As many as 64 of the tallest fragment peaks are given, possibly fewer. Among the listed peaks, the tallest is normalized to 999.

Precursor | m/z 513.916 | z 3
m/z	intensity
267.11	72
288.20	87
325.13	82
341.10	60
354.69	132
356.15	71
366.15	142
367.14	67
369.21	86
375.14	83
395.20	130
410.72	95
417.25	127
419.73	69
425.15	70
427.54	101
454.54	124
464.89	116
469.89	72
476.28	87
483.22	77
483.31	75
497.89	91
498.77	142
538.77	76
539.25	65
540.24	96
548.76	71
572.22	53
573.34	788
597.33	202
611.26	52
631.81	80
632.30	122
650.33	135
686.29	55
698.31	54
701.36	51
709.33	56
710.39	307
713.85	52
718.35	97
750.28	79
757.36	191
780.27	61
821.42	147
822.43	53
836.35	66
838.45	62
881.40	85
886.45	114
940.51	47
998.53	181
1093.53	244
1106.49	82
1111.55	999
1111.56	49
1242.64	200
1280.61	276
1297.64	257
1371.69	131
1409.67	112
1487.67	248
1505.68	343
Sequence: NQWDGTQHGVELR
Posterior probability: 0.99
Mods: none
Molecular formula: C65H98N22O22
Explained intensity: 40%
Cleavages seen: 7 of 12
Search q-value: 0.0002
Source protein: Utrophin (UTRN, P46939)
Precursor neutral mass: 1538.726 Da
Residues the ladder does not order: N1-Q2, G5-T6, G9-V10, E11-R13
Peak labels:
267.11	72	?
288.20	87	?
325.13	82	?
341.10	60	?
354.69	132	?
356.15	71	?
366.15	142	?
367.14	67	?
369.21	86	?
375.14	83	?
395.20	130	?
410.72	95	y7-H2O++
417.25	127	y3
419.73	69	y7++
425.15	70	?
427.54	101	?
454.54	124	?
464.89	116	?
469.89	72	?
476.28	87	?
483.22	77	?
483.31	75	?
497.89	91	?
498.77	142	y9++
538.77	76	?
539.25	65	?
540.24	96	?
548.76	71	?
572.22	53	?
573.34	788	y5
597.33	202	?
611.26	52	?
631.81	80	?
632.30	122	?
650.33	135	?
686.29	55	?
698.31	54	?
701.36	51	?
709.33	56	?
710.39	307	y6
713.85	52	?
718.35	97	?
750.28	79	?
757.36	191	?
780.27	61	?
821.42	147	y7-NH3
822.43	53	?
836.35	66	?
838.45	62	y7
881.40	85	?
886.45	114	?
940.51	47	?
998.53	181	?
1093.53	244	y10-H2O
1106.49	82	?
1111.55	999	y10
1111.56	49	?
1242.64	200	?
1280.61	276	y11-NH3
1297.64	257	y11
1371.69	131	?
1409.67	112	?
1487.67	248	?
1505.68	343	?

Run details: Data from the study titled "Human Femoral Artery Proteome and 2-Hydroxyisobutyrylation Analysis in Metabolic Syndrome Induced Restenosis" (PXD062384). The specimen is from Homo sapiens. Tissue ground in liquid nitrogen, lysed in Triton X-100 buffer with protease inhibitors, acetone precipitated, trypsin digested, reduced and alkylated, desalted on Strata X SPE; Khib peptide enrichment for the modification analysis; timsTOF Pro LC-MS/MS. Proteolytic enzyme: trypsin. The instrument was timsTOF Pro. These are deconvoluted peaks, so an ion of higher charge, the precursor included, can appear at its 1+ m/z.